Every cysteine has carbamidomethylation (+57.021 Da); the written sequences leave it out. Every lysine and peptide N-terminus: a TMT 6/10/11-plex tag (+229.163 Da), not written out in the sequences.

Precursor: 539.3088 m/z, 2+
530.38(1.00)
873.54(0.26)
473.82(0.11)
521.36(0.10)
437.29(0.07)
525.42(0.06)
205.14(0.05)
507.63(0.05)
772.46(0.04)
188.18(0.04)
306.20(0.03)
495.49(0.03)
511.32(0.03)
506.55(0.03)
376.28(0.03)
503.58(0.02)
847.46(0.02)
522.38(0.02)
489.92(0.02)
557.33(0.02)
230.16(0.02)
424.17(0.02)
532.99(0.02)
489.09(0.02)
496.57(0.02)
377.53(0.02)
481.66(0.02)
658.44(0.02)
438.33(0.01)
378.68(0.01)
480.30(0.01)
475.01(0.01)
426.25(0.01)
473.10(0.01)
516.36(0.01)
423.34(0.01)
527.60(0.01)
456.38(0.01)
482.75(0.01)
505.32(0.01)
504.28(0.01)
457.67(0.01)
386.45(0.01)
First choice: ILTTNTW - good
Modifications: only the fixed ones | Elemental formula: C47[13C]4H81N10[15N]O14 | Calculated monoisotopic mass: 1076.6069 Da | Mass error: -3.6 ppm | Intensity explained: 65% | Cleavages seen: 3 of 6 | From protein: UDP-glucose 6-dehydrogenase (Ugdh, O70199) | Residues: 208-214 | Taxon: Rattus norvegicus
Matched peaks: 205.14 is y1 | 306.20 is y2 | 521.36 is y4 | 522.38 is y4 iso1 | 530.38 is precursor-H2O++ | 557.33 is b3 | 772.46 is b5 | 873.54 is b6

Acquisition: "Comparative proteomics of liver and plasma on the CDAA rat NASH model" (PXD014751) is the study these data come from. The origin of the sample is Rattus norvegicus. Conditions of this sample: strain: Han Wistar (RjHan:WI); time: 12 weeks on diet; diet: CDAA and CSAA animals mixed in one TMT plex. Proteins were cut into peptides with trypsin. Spectra from Orbitrap Fusion Lumos, fragmentation method CID. Expect fragment mass errors of up to 0.5 m/z.